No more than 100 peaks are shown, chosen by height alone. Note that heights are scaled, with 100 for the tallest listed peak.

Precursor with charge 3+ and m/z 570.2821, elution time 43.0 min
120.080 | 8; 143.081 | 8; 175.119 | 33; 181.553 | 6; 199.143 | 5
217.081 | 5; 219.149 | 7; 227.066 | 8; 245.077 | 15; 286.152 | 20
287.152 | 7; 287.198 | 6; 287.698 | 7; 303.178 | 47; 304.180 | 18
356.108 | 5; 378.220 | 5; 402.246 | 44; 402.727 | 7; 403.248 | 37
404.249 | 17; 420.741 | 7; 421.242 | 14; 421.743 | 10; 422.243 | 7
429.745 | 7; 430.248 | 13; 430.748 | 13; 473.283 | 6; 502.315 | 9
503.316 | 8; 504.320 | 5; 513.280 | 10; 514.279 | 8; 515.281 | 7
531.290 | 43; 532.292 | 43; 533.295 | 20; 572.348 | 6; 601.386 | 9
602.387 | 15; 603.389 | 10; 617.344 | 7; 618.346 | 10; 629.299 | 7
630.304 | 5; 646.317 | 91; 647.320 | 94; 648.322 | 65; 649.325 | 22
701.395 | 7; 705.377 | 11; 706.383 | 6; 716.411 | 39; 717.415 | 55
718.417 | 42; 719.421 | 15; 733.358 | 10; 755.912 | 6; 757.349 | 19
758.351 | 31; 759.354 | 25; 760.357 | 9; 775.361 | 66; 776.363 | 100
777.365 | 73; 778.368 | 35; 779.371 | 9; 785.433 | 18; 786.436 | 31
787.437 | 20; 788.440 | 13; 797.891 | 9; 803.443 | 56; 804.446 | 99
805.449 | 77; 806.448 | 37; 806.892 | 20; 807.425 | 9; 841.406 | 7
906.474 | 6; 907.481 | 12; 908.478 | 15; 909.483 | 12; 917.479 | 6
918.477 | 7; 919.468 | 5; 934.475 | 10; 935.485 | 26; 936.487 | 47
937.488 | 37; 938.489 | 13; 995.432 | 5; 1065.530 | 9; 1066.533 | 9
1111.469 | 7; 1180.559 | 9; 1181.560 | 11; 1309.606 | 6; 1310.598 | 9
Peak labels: y1 +R (175.12) | y2 +Q (303.18) | y3 +V (402.25) | y4 +E (531.29) | y5 +D (646.32) | y6 +E (775.36) | b4 (502.32) | b5 +V (601.39) | b6 +D (716.41) | b7 +S (803.44) | b8 +M (934.48) | y2-NH3 (286.15) | y4-H2O (513.28) | y6-H2O (757.35) | b7-H2O (785.43) | a2 (219.15) | int(FRV) (403.25) | imm F (120.08) | y2-NH3 isotope (287.15) | y2 isotope (304.18) | int(FRV) isotope (404.25)
Interpretation: VFRVVDSMEDEVQR, probability 99%
Mods: none; Calculated monoisotopic mass: 1707.8250 Da; Error: -0.3 ppm; Matched intensity: 29%; Cleavages seen: 10 of 13; Source protein: Phenylalanine--tRNA ligase alpha subunit (FARSA, Q9Y285); Location: 125-138; Species: Homo sapiens; Order not fixed by the main ion series: V1-V4

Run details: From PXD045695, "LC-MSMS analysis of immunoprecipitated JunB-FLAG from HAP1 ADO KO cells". Organism(s): Homo sapiens. Sample conditions: strain: HAP1; material: cells; genotype: ADO knockout, transfected with JUNB-FLAG plasmid; health: chronic myelogenous leukemia derived cell line; treatment: non-targeting control siRNA; dose: 25 nM siRNA; medium: IMDM; extract: JUNB-FLAG immunoprecipitation (Flag-Trap), Arg-C digest. Note that the data were acquired on Orbitrap Eclipse with HCD fragmentation.